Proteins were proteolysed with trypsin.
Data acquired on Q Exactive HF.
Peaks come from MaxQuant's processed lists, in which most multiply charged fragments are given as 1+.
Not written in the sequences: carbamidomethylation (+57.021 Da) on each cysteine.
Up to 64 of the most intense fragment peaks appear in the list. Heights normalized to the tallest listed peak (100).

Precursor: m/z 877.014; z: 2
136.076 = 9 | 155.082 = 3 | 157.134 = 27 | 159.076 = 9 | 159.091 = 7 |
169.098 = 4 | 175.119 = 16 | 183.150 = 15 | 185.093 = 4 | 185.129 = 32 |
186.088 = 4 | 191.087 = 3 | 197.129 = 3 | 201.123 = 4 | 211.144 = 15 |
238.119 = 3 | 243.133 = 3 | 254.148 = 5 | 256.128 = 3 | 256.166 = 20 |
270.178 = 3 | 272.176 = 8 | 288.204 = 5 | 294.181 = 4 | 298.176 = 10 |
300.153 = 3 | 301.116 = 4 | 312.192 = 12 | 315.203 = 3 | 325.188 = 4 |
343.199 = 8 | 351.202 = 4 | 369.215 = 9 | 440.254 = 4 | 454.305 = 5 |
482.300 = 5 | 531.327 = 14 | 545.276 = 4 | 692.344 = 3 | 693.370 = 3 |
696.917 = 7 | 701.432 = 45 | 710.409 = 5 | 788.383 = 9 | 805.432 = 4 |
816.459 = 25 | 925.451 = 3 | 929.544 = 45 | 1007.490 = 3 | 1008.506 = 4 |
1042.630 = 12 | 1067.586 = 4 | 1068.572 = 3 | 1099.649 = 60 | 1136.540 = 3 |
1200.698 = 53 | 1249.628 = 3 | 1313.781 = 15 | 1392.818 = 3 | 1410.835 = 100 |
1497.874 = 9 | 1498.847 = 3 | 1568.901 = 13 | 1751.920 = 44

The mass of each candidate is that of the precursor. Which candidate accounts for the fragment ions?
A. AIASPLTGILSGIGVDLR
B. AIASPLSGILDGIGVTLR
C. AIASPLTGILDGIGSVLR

Option C.

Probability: 99%
Fragment assignments: y14 at 1410.835, y11 at 1099.649, y12 at 1200.698, y9 at 929.544, y7 at 701.432, b2 at 185.129, a2 at 157.134, y8 at 816.459, b3 at 256.166, y1 at 175.119, internal PL-28 at 183.150, y13 at 1313.781, internal PL at 211.144, y5 at 531.327, y16 at 1568.901, y10 at 1042.630, internal PLT at 312.192, internal SPL at 298.176, y15 at 1497.874, internal IASP at 369.215, internal AS at 159.076, b4 at 343.199, y14-18^2+ at 696.917, internal PLTGI at 482.300, y2 at 288.204, b4-18 at 325.188, internal SP at 185.093, b5 at 440.254, internal PLT-18 at 294.181, internal ASP at 256.128, internal ASP-18 at 238.119, y14-18 at 1392.818, a4 at 315.203